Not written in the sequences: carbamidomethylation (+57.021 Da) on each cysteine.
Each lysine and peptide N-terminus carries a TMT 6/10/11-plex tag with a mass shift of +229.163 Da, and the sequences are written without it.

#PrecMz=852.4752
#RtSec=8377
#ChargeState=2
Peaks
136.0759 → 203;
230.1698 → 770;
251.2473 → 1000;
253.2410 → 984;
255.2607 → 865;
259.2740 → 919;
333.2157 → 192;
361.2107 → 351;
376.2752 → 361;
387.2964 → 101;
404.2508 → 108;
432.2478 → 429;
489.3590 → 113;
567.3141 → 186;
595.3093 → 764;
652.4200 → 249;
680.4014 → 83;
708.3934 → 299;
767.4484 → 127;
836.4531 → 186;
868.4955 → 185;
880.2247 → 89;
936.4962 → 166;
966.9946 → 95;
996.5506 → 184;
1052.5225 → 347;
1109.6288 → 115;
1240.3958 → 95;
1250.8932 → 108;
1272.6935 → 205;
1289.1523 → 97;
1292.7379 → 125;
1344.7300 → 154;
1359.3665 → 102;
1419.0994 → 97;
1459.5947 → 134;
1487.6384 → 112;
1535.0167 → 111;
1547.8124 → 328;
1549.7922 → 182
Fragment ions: 376.2752 is y(1), 489.3590 is y(2), 652.4200 is y(3), 767.4484 is y(4), 868.4955 is y(5), 996.5506 is y(6), 1109.6288 is y(7), 1272.6935 is y(8), 361.2107 is b(1), 432.2478 is b(2), 595.3093 is b(3), 708.3934 is b(4), 836.4531 is b(5), 1052.5225 is b(7), 333.2157 is a(1), 404.2508 is a(2), 567.3141 is a(3), 680.4014 is a(4), 136.0759 is imm Y, 230.1698 is intact tag
ID: MAYIQTDYIK
Estimated confidence: 0.99
Modifications: only the fixed ones | Formula: C73[13C]8H128N14[15N]2O21S | Intensity explained: 48% | Cleavages seen: 9 of 9 | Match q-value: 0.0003 | Taxon: Mytilus galloprovincialis | Observed mass: 1702.936 Da | Order taken from the database: none

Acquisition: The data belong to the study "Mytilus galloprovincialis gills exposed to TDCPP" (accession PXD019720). Sample: Mytilus galloprovincialis. Sample conditions: run type: fraction series; material: gills; mixed conditions: control, solvent control (acetone) and TDCPP 10 µg/L at 7 and 28 days; extract: high pH reversed-phase peptide fraction; fraction: fraction 6. The proteins underwent trypsin digestion. Acquisition instrument: LTQ Orbitrap Elite.